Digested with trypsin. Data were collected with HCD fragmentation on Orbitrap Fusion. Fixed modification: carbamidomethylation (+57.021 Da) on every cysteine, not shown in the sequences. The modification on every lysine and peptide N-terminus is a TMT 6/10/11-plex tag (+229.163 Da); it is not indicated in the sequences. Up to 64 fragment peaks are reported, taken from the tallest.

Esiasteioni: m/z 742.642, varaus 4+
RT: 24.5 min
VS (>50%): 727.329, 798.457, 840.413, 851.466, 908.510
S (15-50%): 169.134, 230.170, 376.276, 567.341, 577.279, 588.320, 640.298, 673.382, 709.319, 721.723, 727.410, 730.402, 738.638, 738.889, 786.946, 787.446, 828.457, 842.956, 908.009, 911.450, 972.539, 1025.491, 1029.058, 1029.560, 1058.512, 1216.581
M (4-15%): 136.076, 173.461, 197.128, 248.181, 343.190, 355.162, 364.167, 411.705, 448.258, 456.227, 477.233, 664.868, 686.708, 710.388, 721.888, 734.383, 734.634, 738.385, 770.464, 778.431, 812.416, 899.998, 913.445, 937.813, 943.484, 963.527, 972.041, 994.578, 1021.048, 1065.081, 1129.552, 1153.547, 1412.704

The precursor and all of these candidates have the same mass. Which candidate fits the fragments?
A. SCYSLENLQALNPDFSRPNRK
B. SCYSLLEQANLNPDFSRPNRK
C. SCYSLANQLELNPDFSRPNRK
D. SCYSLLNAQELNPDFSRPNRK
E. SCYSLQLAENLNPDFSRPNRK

C, namely SCYSLANQLELNPDFSRPNRK. Series b and y, matched ions: 9 for A, 9 for B, 16 for C, 10 for D and 9 for E.

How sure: 99%
Marked peaks: 376.276 y1, 567.341 y7++, 673.382 y9++, 730.402 y10++, 786.946 y11++, 851.466 y12++, 908.009 y13++, 972.041 y14++, 1029.058 y15++, 477.233 b2, 640.298 b3, 727.329 b4, 840.413 b5, 911.450 b6, 1025.491 b7, 1153.547 b8, 664.868 y9-NH3++, 721.888 y10-NH3++, 778.431 y11-NH3++, 842.956 y12-NH3++, 963.527 y14-NH3++, 709.319 b4-H2O, 812.416 a5, 738.385 prec-NH3++++, 136.076 Y immonium, 230.170 cleaved tag, 738.638 prec-NH3++++ M+1, 738.889 prec-NH3++++ M+2, 787.446 y11++ M+1, 908.510 y13++ M+1, 972.539 y14++ M+1, 1029.560 y15++ M+1